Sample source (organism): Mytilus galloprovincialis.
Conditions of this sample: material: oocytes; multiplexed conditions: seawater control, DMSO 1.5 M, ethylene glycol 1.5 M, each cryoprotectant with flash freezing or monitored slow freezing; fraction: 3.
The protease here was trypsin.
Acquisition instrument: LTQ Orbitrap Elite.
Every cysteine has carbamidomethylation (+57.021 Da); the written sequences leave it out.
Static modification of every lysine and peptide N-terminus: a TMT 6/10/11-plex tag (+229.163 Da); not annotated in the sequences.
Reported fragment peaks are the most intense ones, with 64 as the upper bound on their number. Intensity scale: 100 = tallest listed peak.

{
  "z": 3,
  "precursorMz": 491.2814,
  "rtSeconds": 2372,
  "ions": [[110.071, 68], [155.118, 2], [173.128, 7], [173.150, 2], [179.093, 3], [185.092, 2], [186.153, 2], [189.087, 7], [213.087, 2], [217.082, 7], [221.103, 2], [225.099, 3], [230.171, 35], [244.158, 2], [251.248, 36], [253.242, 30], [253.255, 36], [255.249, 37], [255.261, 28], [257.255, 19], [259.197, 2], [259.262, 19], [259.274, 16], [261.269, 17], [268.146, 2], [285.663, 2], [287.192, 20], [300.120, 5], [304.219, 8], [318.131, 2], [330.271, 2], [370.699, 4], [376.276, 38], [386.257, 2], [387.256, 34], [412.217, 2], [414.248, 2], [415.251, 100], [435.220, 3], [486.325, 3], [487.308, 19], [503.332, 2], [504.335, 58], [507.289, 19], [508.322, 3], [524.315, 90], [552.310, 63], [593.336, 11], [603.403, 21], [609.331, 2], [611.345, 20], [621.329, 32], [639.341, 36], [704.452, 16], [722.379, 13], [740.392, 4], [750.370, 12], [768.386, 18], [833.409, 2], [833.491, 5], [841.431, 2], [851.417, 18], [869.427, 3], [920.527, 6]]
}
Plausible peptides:
* GQHSETVQK	99%
PTMs: only the fixed ones
Formula: C57[13C]8H108N16[15N]2O20
Calculated monoisotopic mass: 1470.8196 Da
Precursor mass error: +1.9 ppm
Cleavages seen: 8 of 8
Protein match: Endothelin-converting enzyme 1 (MGAL_10B028404, A0A8B6C8M8)
Observed mass: 1470.822 Da
Fragment ions: imm H 110.071, int. SE-CO 189.087, int. SE 217.082, int. HS 225.099, tag ion 230.171, y2-NH3²⁺ 244.158, a1 259.197, b3-NH3²⁺ 268.146, b1 287.192, int. SET-H2O 300.120, int. SET 318.131, y1 376.276, a2 387.256, b2 415.251, b6²⁺ 435.220, y2-H2O 486.325, y2-NH3 487.308, y2 504.335, a3 524.315, b3 552.310, y3 603.403, a4 611.345, b4-H2O 621.329, b4 639.341, y4 704.452, a5 740.392, b5-H2O 750.370, b5 768.386, y5 833.491, b6-H2O 851.417, b6 869.427, y6 920.527